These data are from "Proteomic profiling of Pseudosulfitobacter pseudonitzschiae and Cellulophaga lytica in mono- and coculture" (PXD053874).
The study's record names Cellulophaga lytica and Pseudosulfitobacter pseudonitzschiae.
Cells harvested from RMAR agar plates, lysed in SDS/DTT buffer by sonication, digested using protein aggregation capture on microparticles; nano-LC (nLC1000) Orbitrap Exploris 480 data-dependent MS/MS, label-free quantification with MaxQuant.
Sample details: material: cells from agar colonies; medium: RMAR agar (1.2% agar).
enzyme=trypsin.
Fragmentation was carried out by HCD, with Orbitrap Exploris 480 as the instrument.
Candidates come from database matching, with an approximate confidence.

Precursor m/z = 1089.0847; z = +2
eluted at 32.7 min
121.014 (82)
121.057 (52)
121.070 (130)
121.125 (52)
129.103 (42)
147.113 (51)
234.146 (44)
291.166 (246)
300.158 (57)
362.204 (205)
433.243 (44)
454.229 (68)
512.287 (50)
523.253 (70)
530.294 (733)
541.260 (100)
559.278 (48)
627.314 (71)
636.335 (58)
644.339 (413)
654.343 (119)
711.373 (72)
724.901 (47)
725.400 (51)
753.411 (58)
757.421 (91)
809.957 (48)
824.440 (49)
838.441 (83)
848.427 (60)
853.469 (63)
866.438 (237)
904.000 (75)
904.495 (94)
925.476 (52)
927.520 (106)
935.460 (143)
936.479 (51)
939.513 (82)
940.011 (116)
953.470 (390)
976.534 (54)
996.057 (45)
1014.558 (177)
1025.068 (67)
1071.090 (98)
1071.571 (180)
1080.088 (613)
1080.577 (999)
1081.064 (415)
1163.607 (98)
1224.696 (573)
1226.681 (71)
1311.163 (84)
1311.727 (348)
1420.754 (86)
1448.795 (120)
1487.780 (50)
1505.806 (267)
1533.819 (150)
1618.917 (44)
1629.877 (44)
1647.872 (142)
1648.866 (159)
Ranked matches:
#1 EGIATSIGHSPISGLINPAAGSK | 0.99
PTMs: none
Precursor mass error: +2.8 ppm
Bonds covered: 20 of 22
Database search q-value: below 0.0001
Protein's organism: Cellulophaga lytica
Matched peaks: y1-H2O (129.103), y1 (147.113), y2 (234.146), y3 (291.166), b3 (300.158), y4 (362.204), y5 (433.243), b5-H2O (454.229), y6-H2O (512.287), y6 (530.294), b6-H2O (541.260), b6 (559.278), y7-NH3 (627.314), y7 (644.339), b14 2+ (654.343), b8-H2O (711.373), y15 2+ (724.901), y15 2+ isotope (725.400), y16 2+ (753.411), y8 (757.421), y17 2+ (809.957), b17 2+ (824.440), a9 (838.441), b9-H2O (848.427), y18 2+ (853.469), b9 (866.438), y19 2+ (904.000), y19 2+ isotope (904.495), a10 (925.476), y10 (927.520), b10-H2O (935.460), y20 2+ (939.513), y20 2+ isotope (940.011), b10 (953.470), y21 2+ (996.057), y11 (1014.558), parent-H2O 2+ (1080.088), parent-NH3 2+ (1080.577), b12 (1163.607), y13 (1224.696), y14 (1311.727), b15 (1420.754), y15 (1448.795), y16-H2O (1487.780), y16 (1505.806), b16 (1533.819), y17 (1618.917), b17-H2O (1629.877), b17 (1647.872), b17 isotope (1648.866)